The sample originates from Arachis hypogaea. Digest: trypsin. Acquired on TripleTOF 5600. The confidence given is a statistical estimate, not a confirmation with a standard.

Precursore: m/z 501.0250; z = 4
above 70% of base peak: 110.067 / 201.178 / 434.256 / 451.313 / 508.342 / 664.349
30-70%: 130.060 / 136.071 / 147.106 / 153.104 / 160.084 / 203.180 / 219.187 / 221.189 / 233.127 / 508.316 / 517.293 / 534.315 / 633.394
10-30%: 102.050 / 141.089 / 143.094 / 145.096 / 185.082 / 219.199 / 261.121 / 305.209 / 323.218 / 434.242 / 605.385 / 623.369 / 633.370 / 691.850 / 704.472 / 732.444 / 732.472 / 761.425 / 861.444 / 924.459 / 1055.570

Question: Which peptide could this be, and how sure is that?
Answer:
1. [iTRAQ8plex]-ETEPYLGGNIDGK[iTRAQ8plex] (confident, 99%)

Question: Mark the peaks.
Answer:
b1 434.256
y2 508.342
b2-H2O 517.293
y3 623.369
b3 664.349
b5 924.459

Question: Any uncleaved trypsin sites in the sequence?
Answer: Missed cleavages: none.